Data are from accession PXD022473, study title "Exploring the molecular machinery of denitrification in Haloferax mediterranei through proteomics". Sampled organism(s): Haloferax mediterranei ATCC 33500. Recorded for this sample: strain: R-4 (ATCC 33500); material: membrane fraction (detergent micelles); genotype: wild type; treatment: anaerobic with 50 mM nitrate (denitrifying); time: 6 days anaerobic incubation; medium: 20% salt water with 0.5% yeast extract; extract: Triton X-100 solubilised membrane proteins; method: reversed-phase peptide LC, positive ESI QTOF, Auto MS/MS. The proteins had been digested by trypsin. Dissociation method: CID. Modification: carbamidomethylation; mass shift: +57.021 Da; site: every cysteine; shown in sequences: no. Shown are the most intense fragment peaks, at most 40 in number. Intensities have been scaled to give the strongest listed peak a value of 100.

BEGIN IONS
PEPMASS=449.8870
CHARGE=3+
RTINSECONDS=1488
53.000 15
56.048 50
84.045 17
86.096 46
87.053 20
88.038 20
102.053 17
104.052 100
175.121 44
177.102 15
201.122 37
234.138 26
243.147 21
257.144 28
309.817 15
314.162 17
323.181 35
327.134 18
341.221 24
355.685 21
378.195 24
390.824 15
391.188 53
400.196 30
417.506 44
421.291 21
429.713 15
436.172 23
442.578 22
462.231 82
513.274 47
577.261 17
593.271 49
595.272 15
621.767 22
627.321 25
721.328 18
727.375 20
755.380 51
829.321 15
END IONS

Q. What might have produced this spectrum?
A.
  RNELNQMASER	99%

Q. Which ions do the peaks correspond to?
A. 175.121 y1 +R | 391.188 y3 +SE | 462.231 y4 +A | 593.271 y5 +M | 721.328 y6 +Q | 400.196 b3 +RNE | 513.274 b4 +L | 257.144 b4++ | 627.321 b5 +N | 314.162 b5++ | 755.380 b6 +Q | 378.195 b6++ | 84.045 imm. E-H2O | 86.096 imm. L/I | 102.053 imm. E | 104.052 imm. M

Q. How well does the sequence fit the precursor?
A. Calculated m/z: 449.8860; error: +2.3 ppm.

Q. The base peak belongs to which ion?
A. The signal at m/z 104.052 is annotated imm. M: the immonium ion of methionine.

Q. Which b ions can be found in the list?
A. b3, b4, b5 and b6.